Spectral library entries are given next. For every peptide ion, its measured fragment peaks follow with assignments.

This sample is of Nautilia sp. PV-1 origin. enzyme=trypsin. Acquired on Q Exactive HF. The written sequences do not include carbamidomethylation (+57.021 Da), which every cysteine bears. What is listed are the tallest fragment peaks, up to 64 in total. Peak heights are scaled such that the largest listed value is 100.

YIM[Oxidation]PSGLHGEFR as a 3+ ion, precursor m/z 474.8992
102.055	2	imm. E
110.071	24	imm. H
112.087	3	imm. R-NH3
120.081	23	imm. F
129.102	24	?
130.086	9	?
136.076	100	imm. Y
143.118	2	?
147.113	11	?
153.102	3	?
157.097	3	internal-PS-CO
175.119	31	y1
180.102	26	?
181.097	14	?
185.093	2	internal-PS
214.568	36	?
215.102	8	?
217.100	3	?
227.175	2	?
242.113	8	internal-PSG
243.097	8	?
247.143	2	?
248.160	3	?
249.159	66	a2
276.673	2	?
277.154	12	b2
289.120	2	?
305.161	2	y2-NH3
314.134	4	?
322.187	31	y2
323.158	24	y5(2+)
327.201	7	?
360.191	4	b3-CH4SO
408.211	4	y7(2+)
410.238	3	?
410.842	3	?
424.190	3	b3
438.233	4	?
442.720	5	y8-H2O(2+)
447.713	3	?
451.230	3	y3
451.727	20	y8(2+)
456.721	3	?
500.252	37	y9(2+)
508.250	44	y4
519.244	9	?
533.261	3	?
541.771	19	y10-CH4SO(2+)
542.273	21	y10-CH4SO(2+) iso1
573.772	4	y10(2+)
645.309	34	y5
705.403	10	?
710.333	3	?
758.393	4	y6
815.415	21	y7
852.347	3	?
902.446	28	y8
999.498	22	y9
1365.876	3	?
P(correct): 0.99

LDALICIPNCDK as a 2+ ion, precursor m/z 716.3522
129.102	26	y1-H2O
136.076	6	?
144.483	6	?
157.133	6	?
175.118	6	?
198.087	6	?
203.121	7	?
214.133	25	?
214.146	68	?
229.118	34	b2
274.122	8	internal-IC
300.155	66	b3
367.235	6	?
385.243	10	a4
413.237	24	b4
633.265	100	y5
746.347	21	y6
759.333	7	?
906.376	33	y7
1019.462	25	y8
P(correct): 0.99

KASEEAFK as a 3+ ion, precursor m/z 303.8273
101.107	5	a1
102.055	41	imm. E
110.071	2	?
111.117	5	?
120.081	74	imm. F
129.102	100	y1-H2O
130.050	8	?
130.086	56	y1-NH3
136.075	2	?
147.113	85	y1
153.102	6	?
155.081	6	?
155.117	6	?
159.076	2	internal-AS
171.076	2	?
171.112	11	?
172.144	4	a2
175.119	9	?
182.129	10	b2-H2O
183.112	16	y3(2+)
191.117	19	internal-AF-CO
195.112	5	?
199.071	5	internal-SE-H2O
200.139	30	b2
208.882	2	?
213.123	2	?
215.277	13	?
217.081	2	internal-SE
218.149	2	?
219.113	4	internal-AF
224.139	4	?
239.150	2	?
240.134	6	?
241.081	5	?
241.124	2	?
251.150	4	?
252.134	3	?
266.113	2	?
269.160	7	b3-H2O
270.108	4	?
270.144	5	b3-NH3
276.170	9	y2-H2O
277.154	2	y2-NH3
282.144	4	?
286.138	4	?
287.171	18	b3
294.107	2	?
294.143	2	?
294.181	54	y2
310.102	2	?
311.171	7	?
328.655	9	?
335.170	5	?
353.181	5	?
365.218	39	y3
368.192	6	?
380.192	4	?
388.217	6	a4
398.202	12	b4-H2O
416.214	15	b4
476.249	24	y4-H2O
494.259	6	y4
545.254	6	b5
587.280	11	?
P(correct): 0.99

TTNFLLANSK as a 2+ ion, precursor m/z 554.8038
110.071	10	?
120.081	20	imm. F
129.102	21	y1-H2O
130.086	57	y1-NH3
136.076	14	?
147.113	19	y1
157.097	12	?
175.107	60	a2
175.119	15	?
203.102	48	b2
216.098	100	internal-TN
229.076	11	?
233.165	50	internal-FL-CO
234.124	19	internal-NF-CO
261.159	41	internal-FL
262.118	14	internal-NF
269.796	11	?
276.170	12	?
294.180	92	?
348.187	21	y3
375.202	14	internal-NFL
419.224	47	y4
474.763	11	?
532.309	56	y5
645.392	49	y6
792.459	30	y7
906.501	47	y8
P(correct): 0.99

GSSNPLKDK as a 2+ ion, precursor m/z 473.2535
117.066	8	a2
129.102	53	y1-H2O
130.086	6	y1-NH3
145.061	19	b2
147.113	22	y1
157.061	7	?
159.076	6	?
171.348	5	?
183.149	7	internal-PL-CO
184.072	6	internal-SN-H2O
187.071	6	?
196.072	17	?
199.107	5	?
202.082	17	internal-SN
211.144	6	internal-PL
214.082	23	b3-H2O
214.971	35	?
214.984	21	?
226.118	7	?
227.102	5	?
258.145	5	?
261.155	6	?
262.139	23	y2
300.690	7	y5(2+)
328.123	6	b4-H2O
339.238	10	internal-PLK
357.708	5	y6(2+)
359.192	5	?
372.224	5	y3-H2O
390.234	22	y3
402.172	9	?
454.266	20	internal-PLKD
464.749	7	?
502.249	6	?
503.318	8	y4
582.365	6	y5-H2O
600.371	100	y5
697.385	7	y6-NH3
714.414	22	y6
801.444	8	y7
924.376	9	?
P(correct): 0.99

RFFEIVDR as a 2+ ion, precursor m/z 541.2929
110.071	3	?
112.087	7	imm. R-NH3
116.071	4	?
120.081	14	imm. F
129.102	19	?
136.076	19	?
140.082	3	?
157.108	5	y1-H2O
157.133	4	?
158.092	5	y1-NH3
175.119	100	y1
215.138	4	?
217.133	6	?
259.155	7	?
273.118	14	y2-NH3
389.215	4	y3
439.696	4	?
502.297	20	y4
532.283	6	p-H2O(2+)
532.779	76	p-NH3(2+)
552.291	4	a4
563.261	6	b4-NH3
580.286	25	b4
605.291	6	?
631.338	7	y5
693.368	22	b5
764.443	7	a6
778.406	20	y6
792.437	16	b6
809.466	4	?
835.476	4	?
836.484	4	?
890.438	12	b7-NH3
907.467	51	b7
925.474	24	y7
1022.525	14	?
P(correct): 0.99